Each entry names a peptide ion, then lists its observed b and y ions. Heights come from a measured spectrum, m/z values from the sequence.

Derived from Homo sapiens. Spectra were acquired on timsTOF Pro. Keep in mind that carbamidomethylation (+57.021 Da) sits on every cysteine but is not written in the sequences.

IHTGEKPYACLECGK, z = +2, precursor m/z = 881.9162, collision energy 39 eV
251.150=56 = b2+
352.198=55 = b3+
364.165=50 = y3+
409.219=50 = b4+
493.208=50 = y4+
538.262=69 = b5+
606.292=55 = y5+
666.357=100 = b6+
766.322=46 = y6+
837.359=56 = y7+
926.473=18 = b8+
1000.423=22 = y8+
1097.475=98 = y9+
1157.541=43 = b10+
1225.570=48 = y10+
1411.634=31 = y12+
1512.682=40 = y13+

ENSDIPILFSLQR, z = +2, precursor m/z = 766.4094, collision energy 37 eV
244.093=12 = b2+
303.178=17 = y2+
331.125=11 = b3+
416.262=10 = y3+
446.152=39 = b4+
503.294=29 = y4+
559.236=16 = b5+
650.362=42 = y5+
656.289=8 = b6+
763.446=28 = y6+
769.373=2 = b7+
876.530=25 = y7+
973.583=100 = y8+
1029.525=2 = b9+
1086.667=8 = y9+
1201.694=4 = y10+
1288.726=5 = y11+

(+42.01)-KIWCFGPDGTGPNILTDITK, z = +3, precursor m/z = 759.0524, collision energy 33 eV
284.197=35 = b2+
417.702=71 = b6++
470.276=62 = b3+
476.271=100 = y4+
507.795=73 = y9++
536.306=38 = y10++
577.319=60 = y5+
586.830=33 = y11++
602.776=62 = b10++
615.340=64 = y12++
630.307=42 = b4+
631.287=49 = b11++
690.403=85 = y6+
721.380=49 = y14++
736.835=19 = b13++
749.891=44 = y15++
777.375=61 = b5+
793.377=72 = b14++
803.487=58 = y7+
834.397=41 = b6+
903.441=35 = y17++
917.530=36 = y8+
931.449=45 = b7+
1014.583=27 = y9+
1046.476=18 = b8+
1071.604=31 = y10+
1103.498=24 = b9+
1172.652=8 = y11+
1204.546=46 = b10+
1229.674=7 = y12+
1261.567=35 = b11+

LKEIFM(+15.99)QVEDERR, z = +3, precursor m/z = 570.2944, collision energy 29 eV
230.635=30 = y3++
242.186=32 = b2+
331.220=83 = y2+
371.229=61 = b3+
460.263=51 = y3+
466.233=44 = y7++
484.313=29 = b4+
539.751=100 = y8++
575.290=23 = y4+
613.285=58 = y9++
631.381=10 = b5+
669.827=65 = y10++
704.332=60 = y5+
734.348=71 = y11++
767.882=7 = b12++
778.417=7 = b6+
798.396=42 = y12++
803.401=44 = y6+
906.475=29 = b7+
931.459=27 = y7+
1005.544=30 = b8+

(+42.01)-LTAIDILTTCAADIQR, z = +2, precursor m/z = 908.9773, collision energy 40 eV
257.150=23 = b2+
303.178=8 = y2+
328.187=21 = b3+
416.262=37 = y3+
441.271=41 = b4+
531.289=31 = y4+
556.298=100 = b5+
602.326=28 = y5+
669.382=51 = b6+
673.363=37 = y6+
782.466=40 = b7+
833.393=24 = y7+
883.513=25 = b8+
934.441=25 = y8+
1035.489=19 = y9+
1148.573=51 = y10+
1376.684=25 = y12+
1489.768=6 = y13+

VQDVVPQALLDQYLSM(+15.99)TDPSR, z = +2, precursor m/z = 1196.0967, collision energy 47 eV
228.134=100 = b2+
343.161=66 = b3+
359.204=14 = y3+
442.230=74 = b4+
474.231=76 = y4+
541.298=73 = b5+
575.278=70 = y5+
638.351=50 = b6+
722.314=29 = y6+
766.409=91 = b7+
809.346=83 = y7+
837.446=41 = b8+
922.430=41 = y8+
1063.615=16 = b10+
1085.493=16 = y9+
1178.642=17 = b11+
1213.552=30 = y10+
1328.579=29 = y11+
1582.848=14 = b14+

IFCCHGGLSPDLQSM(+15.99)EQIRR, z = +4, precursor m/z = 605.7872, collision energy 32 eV
351.206=46 = y5++
421.190=72 = b3+
444.304=48 = y3+
468.240=59 = y7++
473.207=69 = b8++
532.269=69 = y8++
572.363=69 = y4+
581.221=21 = b4+
588.811=68 = y9++
646.325=85 = y10++
694.851=50 = y11++
701.405=25 = y5+
718.280=10 = b5+
738.367=100 = y12++
743.334=93 = b13++
775.301=55 = b6+
823.420=48 = y14++
832.323=20 = b7+
848.441=37 = y6+
851.931=50 = y15++
920.460=76 = y16++
935.473=43 = y7+
945.407=18 = b8+
1000.475=50 = y17++
1032.439=20 = b9+

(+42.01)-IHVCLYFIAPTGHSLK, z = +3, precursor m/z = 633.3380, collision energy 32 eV
293.161=24 = b2+
347.229=28 = y3+
370.208=28 = y7++
392.229=26 = b3+
405.727=27 = y8++
462.269=18 = y9++
484.288=21 = y4+
488.241=31 = b7++
541.309=33 = y5+
552.260=25 = b4+
642.357=22 = y6+
665.344=39 = b5+
739.410=100 = y7+
776.392=4 = b13++
810.447=60 = y8+
828.407=32 = b6+
923.531=18 = y9+
975.476=33 = b7+
1070.599=9 = y10+
1088.560=36 = b8+
1159.597=12 = b9+

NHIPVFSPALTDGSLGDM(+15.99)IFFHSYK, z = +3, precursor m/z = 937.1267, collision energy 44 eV
252.109=44 = b2+
310.176=11 = y2+
365.193=100 = b3+
397.208=11 = y3+
398.211=22 = b7++
482.256=27 = b9++
534.267=22 = y4+
538.798=30 = b10++
544.765=20 = y8++
561.314=15 = b5+
675.346=19 = b13++
681.336=15 = y5+
687.332=12 = y11++
708.383=28 = b6+
730.848=23 = y12++
759.358=17 = y13++
795.415=14 = b7+
828.404=3 = y6+
867.396=12 = y15++
923.938=8 = y16++
941.488=7 = y7+
963.505=16 = b9+
1007.983=17 = y18++
1051.499=16 = y19++
1076.589=14 = b10+
1125.033=12 = y20++
1203.550=3 = y9+
1223.093=31 = y22++
1260.572=17 = y10+
1279.635=12 = y23++
1292.663=6 = b12+
1373.656=19 = y11+
1517.709=6 = y13+